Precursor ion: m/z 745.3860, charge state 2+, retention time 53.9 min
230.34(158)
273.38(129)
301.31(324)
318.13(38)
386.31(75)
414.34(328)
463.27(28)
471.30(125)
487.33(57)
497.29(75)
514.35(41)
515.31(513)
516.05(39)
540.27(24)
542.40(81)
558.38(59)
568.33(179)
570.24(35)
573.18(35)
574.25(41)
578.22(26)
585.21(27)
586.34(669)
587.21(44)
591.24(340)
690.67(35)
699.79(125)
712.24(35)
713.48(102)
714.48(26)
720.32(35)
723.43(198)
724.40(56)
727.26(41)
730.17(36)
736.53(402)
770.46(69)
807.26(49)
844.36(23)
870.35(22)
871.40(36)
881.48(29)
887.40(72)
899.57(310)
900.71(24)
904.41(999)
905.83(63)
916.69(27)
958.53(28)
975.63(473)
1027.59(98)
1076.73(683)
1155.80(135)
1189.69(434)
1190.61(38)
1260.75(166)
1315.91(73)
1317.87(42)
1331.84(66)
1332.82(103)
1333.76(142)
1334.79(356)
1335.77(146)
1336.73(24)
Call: (+229.16)-ALTAPSEQQC(+57.02)R
Confidence: 99%
Other candidates: n/a
Modified residues: a TMT 6/10/11-plex tag on the N-terminus and carbamidomethylation on C10 | Share of listed intensity explained: 73% | Protein: E3 ubiquitin-protein ligase (PAPYR_5673, A0ABQ8UGX6)
Annotated peaks:
230.34(158) none
273.38(129) a1
301.31(324) b1
318.13(38) y2-17
386.31(75) a2
414.34(328) b2
463.27(28) y3
471.30(125) none
487.33(57) a3
497.29(75) b3-18
514.35(41) none
515.31(513) b3
516.05(39) none
540.27(24) none
542.40(81) none
558.38(59) a4
568.33(179) b4-18
570.24(35) none
573.18(35) none
574.25(41) y4-17
578.22(26) none
585.21(27) none
586.34(669) b4
587.21(44) b4 iso1
591.24(340) y4
690.67(35) none
699.79(125) none
712.24(35) none
713.48(102) none
714.48(26) none
720.32(35) y5
723.43(198) none
724.40(56) none
727.26(41) none
730.17(36) none
736.53(402) precursor-18(2+)
770.46(69) b6
807.26(49) y6
844.36(23) none
870.35(22) none
871.40(36) none
881.48(29) b7-18
887.40(72) y7-17
899.57(310) b7
900.71(24) b7 iso1
904.41(999) y7
905.83(63) none
916.69(27) none
958.53(28) y8-17
975.63(473) y8
1027.59(98) b8
1076.73(683) y9
1155.80(135) b9
1189.69(434) y10
1190.61(38) y10 iso1
1260.75(166) none
1315.91(73) none
1317.87(42) none
1331.84(66) none
1332.82(103) none
1333.76(142) none
1334.79(356) none
1335.77(146) none
1336.73(24) none

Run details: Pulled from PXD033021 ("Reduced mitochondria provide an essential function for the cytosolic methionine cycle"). This sample is of Paratrimastix pyriformis origin. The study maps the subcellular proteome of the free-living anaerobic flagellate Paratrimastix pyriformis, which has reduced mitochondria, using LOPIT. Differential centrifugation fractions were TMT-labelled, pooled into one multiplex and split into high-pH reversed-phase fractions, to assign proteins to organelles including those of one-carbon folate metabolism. The protein sample was treated with trypsin for digestion. For these measurements the instrument was Orbitrap Fusion and fragmentation was done by CID. Fragment masses are of low resolution, good to about 0.5 m/z.